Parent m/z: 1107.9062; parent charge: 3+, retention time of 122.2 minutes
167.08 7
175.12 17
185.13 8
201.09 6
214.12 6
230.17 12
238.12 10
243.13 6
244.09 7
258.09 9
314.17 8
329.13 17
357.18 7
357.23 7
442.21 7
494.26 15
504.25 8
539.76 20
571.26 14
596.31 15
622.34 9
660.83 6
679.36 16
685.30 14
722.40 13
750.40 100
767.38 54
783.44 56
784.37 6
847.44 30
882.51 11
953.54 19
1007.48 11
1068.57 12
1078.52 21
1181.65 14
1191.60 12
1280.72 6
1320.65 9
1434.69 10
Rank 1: (tmt)-GTSFGAPC(cam)ALENVLAEMVIDAVPSIEM(ox)VR (prob. 0.90)
Theoretical neutral mass: 3320.6658 Da; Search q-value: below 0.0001; Measured neutral mass: 3320.697 Da; Order not fixed by the main ion series: G1-F4, P7-C8, V13-V28
Explained peaks: y1 at 175.12, whole tag at 230.17, internal ALE at 314.17, internal APC(cam) at 329.13, internal LEN at 357.18, y3-CH4SO at 357.23, internal PC(cam)AL at 442.21, internal PC(cam)ALE at 571.26, b4 at 622.34, b5 at 679.36, internal PC(cam)ALEN at 685.30, a6 at 722.40, b6 at 750.40, y7-CH4SO at 783.44, y8-CH4SO at 882.51, y9-CH4SO at 953.54, b8 at 1007.48, y10-CH4SO at 1068.57, b9 at 1078.52, y11-CH4SO at 1181.65, b10 at 1191.60, y12-CH4SO at 1280.72, b11 at 1320.65, b12 at 1434.69

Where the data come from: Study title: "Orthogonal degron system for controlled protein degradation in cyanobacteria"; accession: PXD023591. Sample: Synechococcus elongatus PCC 7942 = FACHB-805. Proteolytic enzyme: trypsin.